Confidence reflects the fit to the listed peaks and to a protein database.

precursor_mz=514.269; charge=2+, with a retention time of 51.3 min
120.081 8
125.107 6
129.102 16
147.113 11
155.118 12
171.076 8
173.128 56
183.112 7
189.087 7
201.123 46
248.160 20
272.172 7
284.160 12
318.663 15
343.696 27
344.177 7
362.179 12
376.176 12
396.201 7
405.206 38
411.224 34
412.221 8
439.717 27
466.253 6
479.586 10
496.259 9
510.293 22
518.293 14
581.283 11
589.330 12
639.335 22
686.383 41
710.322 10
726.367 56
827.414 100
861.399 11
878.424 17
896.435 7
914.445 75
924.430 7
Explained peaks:
y1 +K 147.11
y2 +T 248.16
y3 +Y 411.22
y4 +V 510.29
y5 +E 639.34
y6 +S 726.37
y7 +T 827.41
y8 +S 914.45
b2 +LS 201.12
y1-18 129.10
y7-18^2 405.21
y8-18 896.44
b2-18 183.11
b3-18 284.16
a2 173.13
internal ST-18 171.08
internal ST 189.09
Best hit: LSTSEVYTK - 99%
Mods: none | Molecular formula: C45H74N10O17 | Theoretical neutral mass: 1026.5233 Da | Intensity explained: 65% | Bond coverage: 8 of 8 | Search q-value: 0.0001 | Residues the ladder does not order: none

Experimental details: Sample details: material: cell lysate; treatment: vehicle (DMSO); time: 4 h. For digestion, trypsin was used. Which instrument? Orbitrap Fusion.